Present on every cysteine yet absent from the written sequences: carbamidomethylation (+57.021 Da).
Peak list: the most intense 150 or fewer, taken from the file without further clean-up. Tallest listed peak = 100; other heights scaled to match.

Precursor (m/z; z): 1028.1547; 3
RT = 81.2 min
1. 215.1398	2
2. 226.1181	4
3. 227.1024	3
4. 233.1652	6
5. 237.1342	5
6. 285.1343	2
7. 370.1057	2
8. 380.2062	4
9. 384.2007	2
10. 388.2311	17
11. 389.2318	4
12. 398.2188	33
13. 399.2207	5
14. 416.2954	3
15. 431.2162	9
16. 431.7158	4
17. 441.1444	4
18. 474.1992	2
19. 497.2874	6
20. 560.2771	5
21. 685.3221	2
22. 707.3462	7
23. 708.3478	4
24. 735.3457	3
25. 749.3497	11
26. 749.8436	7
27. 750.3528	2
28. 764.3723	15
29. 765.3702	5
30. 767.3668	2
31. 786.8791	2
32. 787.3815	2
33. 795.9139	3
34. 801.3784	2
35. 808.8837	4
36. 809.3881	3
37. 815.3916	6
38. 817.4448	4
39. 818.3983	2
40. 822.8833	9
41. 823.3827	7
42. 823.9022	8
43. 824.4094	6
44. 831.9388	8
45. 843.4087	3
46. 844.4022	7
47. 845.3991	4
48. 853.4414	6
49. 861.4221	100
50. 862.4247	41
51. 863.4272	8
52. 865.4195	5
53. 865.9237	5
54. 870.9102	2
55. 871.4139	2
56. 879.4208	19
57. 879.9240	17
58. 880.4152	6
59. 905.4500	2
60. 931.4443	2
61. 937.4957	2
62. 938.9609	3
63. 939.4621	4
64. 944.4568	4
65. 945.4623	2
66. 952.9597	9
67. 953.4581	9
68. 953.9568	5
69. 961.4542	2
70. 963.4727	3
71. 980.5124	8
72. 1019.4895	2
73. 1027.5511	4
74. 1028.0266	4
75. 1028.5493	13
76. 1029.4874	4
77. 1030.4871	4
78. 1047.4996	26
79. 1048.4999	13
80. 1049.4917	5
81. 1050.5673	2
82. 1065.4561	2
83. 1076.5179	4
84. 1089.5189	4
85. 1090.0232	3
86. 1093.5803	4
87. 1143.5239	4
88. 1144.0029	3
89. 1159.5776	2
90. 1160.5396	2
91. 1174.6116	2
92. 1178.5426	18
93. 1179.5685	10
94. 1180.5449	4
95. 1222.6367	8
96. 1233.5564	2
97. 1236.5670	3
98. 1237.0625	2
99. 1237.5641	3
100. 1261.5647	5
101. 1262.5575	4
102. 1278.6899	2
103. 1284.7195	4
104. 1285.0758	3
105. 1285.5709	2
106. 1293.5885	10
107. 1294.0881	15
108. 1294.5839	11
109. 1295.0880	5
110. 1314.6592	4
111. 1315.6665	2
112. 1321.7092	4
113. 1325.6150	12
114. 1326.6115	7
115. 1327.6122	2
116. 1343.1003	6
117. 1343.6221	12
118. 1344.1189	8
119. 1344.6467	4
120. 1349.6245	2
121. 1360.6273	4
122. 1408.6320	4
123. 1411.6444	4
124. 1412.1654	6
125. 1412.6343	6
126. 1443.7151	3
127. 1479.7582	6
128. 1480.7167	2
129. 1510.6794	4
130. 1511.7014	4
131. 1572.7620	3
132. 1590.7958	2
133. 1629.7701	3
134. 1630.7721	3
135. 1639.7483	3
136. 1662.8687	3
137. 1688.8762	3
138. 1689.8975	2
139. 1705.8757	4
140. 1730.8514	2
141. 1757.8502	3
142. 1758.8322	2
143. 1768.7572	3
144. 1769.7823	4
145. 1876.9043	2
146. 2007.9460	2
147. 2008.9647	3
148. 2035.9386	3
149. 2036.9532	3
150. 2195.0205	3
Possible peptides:
1. IFHVNWFRVDEEGQFMWPGFGDNVR (99%)
Calculated monoisotopic mass: 3081.4344 Da
Explained intensity: 64%
Bond coverage: 17 of 24
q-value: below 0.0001
From protein: phosphoenolpyruvate carboxykinase (GTP) (DPMN_174514, A0A9D4E6I1)
Residues: 531-555
Measured neutral mass: 3081.442 Da
Residues the ladder does not order: I1-F2, F7-D10, G21-D22, N23-R25
Ions assigned: 388.23 y3, 560.28 y5, 707.35 y6, 764.37 y7, 861.42 y8, 431.22 y8++, 1047.50 y9, 1178.54 y10, 1325.62 y11, 1510.68 y13, 1639.75 y14, 1768.76 y15, 1143.52 y19++, 1236.57 y20++, 1293.59 y21++, 1343.10 y22++, 1411.64 y23++, 398.22 b3, 497.29 b4, 1314.66 b10, 1443.72 b11, 1572.76 b12, 786.88 b12++, 1629.77 b13, 815.39 b13++, 1757.85 b14, 879.42 b14++, 952.96 b15++, 2035.94 b16, 843.41 y8-H2O, 844.40 y8-NH3, 1160.54 y10-H2O, 1285.08 y21-NH3++, 380.21 b3-H2O, 870.91 b14-NH3++, 944.46 b15-NH3++, 1179.57 b19-H2O++, 233.17 a2, 2007.95 a16, 237.13 HV internal, 285.13 FH internal, 384.20 FHV internal, 474.20 PGFGD internal, 389.23 y3 iso1, 399.22 b3 iso1, 431.72 y8++ iso1, 708.35 y6 iso1, 765.37 y7 iso1, 787.38 b12++ iso1, 845.40 y8-NH3 iso1, 862.42 y8 iso1, 863.43 y8 iso2, 871.41 b14-NH3++ iso1, 879.92 b14++ iso1, 953.46 b15++ iso1, 953.96 b15++ iso2, 1048.50 y9 iso1, 1237.06 y20++ iso1, 1237.56 y20++ iso2, 1285.57 y21-NH3++ iso1, 1294.09 y21++ iso1, 1294.58 y21++ iso2, 1295.09 y21++ iso3, 1315.67 b10 iso1, 1326.61 y11 iso1, 1327.61 y11 iso2, 1630.77 b13 iso1, 2008.96 a16 iso1, 2036.95 b16 iso1

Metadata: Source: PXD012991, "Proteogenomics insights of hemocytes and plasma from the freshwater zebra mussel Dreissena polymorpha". Organism: Dreissena polymorpha. Proteins were proteolysed with trypsin. For these measurements the instrument was Q Exactive.